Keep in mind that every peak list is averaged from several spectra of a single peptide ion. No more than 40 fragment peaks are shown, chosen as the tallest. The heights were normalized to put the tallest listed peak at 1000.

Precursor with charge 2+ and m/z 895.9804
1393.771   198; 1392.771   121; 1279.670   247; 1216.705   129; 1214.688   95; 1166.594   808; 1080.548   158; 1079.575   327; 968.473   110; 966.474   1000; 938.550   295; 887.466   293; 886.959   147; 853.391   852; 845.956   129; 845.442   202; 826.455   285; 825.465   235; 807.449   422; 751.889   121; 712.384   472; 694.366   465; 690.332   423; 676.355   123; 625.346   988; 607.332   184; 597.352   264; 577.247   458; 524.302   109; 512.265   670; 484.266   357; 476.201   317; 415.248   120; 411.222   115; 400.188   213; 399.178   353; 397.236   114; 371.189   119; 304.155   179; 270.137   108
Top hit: TPAELLSILYLTGDER
Confidence in the match: firm
Lower-ranked matches: n/a
Elemental formula: C80H131N19O27; Matched intensity: 89%
Identified fragments: y8+ = 966.474 | b6+ = 625.346 | y7+ = 853.391 | y10+ = 1166.594 | b5+ = 512.265 | b7+ = 712.384 | b7-H2O+ = 694.366 | y5+ = 577.247 | y6+ = 690.332 | b8-H2O+ = 807.449 | a5+ = 484.266 | b4+ = 399.178 | y9+ = 1079.575 | y4+ = 476.201 | b9+ = 938.550 | p-NH3++ = 887.466 | a6+ = 597.352 | y11+ = 1279.670 | b8+ = 825.465 | y15++ = 845.442 | y12+ isotope = 1393.771 | b6-H2O+ = 607.332 | y2+ = 304.155 | p-H2O++ = 886.959 | y15++ isotope = 845.956 | y12+ = 1392.771 | a4+ = 371.189 | internal PAEL = 411.222 | internal PAELL = 524.302 | b3+ = 270.137 | b11+ = 1214.688

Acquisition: The sample under study is from Zea mays. Ions fragmented via CID.